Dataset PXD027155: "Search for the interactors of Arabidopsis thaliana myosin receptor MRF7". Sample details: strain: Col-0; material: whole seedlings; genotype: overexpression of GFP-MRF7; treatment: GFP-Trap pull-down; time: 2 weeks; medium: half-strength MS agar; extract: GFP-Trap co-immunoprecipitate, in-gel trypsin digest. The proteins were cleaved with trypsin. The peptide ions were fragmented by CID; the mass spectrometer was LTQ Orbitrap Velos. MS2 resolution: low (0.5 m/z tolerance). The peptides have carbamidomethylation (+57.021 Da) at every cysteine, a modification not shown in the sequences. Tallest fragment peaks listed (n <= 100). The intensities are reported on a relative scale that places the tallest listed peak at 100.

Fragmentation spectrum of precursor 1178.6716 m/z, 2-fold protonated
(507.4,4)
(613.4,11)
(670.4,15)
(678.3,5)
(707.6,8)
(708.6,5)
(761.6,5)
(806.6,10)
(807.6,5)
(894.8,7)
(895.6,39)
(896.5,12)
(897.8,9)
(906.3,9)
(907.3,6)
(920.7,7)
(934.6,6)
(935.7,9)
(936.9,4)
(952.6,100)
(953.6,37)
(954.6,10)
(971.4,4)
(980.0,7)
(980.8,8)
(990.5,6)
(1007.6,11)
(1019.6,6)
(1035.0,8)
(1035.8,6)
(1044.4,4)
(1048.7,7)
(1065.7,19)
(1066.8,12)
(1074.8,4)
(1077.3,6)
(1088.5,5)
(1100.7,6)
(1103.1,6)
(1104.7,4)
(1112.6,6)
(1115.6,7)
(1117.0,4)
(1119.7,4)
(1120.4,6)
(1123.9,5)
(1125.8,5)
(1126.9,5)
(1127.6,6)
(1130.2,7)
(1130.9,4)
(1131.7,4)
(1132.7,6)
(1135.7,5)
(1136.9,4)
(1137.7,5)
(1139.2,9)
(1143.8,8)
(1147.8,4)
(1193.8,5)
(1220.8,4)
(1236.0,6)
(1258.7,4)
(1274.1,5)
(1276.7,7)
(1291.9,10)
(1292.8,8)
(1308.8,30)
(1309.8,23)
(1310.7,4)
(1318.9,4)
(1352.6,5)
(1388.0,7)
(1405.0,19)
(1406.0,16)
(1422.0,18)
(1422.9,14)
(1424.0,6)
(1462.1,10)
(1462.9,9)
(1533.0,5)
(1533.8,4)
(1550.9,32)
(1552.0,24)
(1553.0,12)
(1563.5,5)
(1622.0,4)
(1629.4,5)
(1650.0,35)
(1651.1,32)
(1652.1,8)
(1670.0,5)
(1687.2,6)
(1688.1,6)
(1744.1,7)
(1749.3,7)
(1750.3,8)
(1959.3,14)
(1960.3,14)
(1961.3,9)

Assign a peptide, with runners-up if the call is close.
{"LGVQPLVVELDQLGPQGPQLQK": "almost certain"}

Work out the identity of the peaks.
[(613.4, "y5"), (670.4, "y6"), (707.6, "b7"), (806.6, "b8"), (807.6, "b8 M+1"), (895.6, "y8"), (896.5, "y8 M+1"), (934.6, "y9-H2O"), (935.7, "b9"), (936.9, "b9 M+1"), (952.6, "y9"), (953.6, "y9 M+1"), (1065.7, "y10"), (1066.8, "y10 M+1"), (1193.8, "y11"), (1291.9, "b12"), (1292.8, "b12 M+1"), (1308.8, "y12"), (1309.8, "y12 M+1"), (1388.0, "b13-NH3"), (1405.0, "b13"), (1406.0, "b13 M+1"), (1422.0, "y13"), (1422.9, "y13 M+1"), (1462.1, "b14"), (1462.9, "b14 M+1"), (1533.0, "y14-H2O"), (1550.9, "y14"), (1552.0, "y14 M+1"), (1650.0, "y15"), (1651.1, "y15 M+1"), (1670.0, "b16-NH3"), (1744.1, "b17"), (1959.3, "y18"), (1960.3, "y18 M+1")]

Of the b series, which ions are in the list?
b7, b8, b9, b12, b13, b14 and b17.

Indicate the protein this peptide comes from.
Glutaredoxin-C5, chloroplastic (GRXC5, Q8GWS0), residues 103 to 124; the same sequence is also encoded elsewhere (other genes: 1).